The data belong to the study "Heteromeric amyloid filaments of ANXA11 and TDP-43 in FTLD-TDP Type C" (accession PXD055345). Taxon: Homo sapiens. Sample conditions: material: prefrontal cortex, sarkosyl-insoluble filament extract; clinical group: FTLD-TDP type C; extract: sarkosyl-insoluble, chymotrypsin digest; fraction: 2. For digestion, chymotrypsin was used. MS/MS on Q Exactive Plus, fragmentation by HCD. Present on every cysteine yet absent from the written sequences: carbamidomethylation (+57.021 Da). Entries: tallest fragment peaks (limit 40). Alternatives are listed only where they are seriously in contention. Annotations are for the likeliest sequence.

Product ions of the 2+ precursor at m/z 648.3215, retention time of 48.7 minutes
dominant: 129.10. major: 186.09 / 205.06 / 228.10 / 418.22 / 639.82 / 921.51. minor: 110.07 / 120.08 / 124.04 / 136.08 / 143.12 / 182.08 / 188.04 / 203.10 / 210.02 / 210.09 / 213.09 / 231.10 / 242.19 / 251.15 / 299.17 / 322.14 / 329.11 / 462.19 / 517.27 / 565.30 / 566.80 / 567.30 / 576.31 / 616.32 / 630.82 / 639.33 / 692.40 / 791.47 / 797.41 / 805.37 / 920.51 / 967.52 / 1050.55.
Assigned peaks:
- immonium Y, 136.08
- y1, 182.08
- b2, 186.09
- b3, 299.17
- y3-CH4SO, 322.14
- y2, 329.11
- parent-CH4SO²⁺, 616.32
- b8, 797.41
- y8-CH4SO, 805.37
- b10, 967.52
- b11-CH4SO, 1050.55
Peptide: ANIKPSEGLGM[Oxidation]Y
ID confidence: good, 90%
Calculated monoisotopic mass: 1294.6227 Da; Explained intensity: 27%; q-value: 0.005; Protein's organism: Homo sapiens; Precursor neutral mass: 1294.628 Da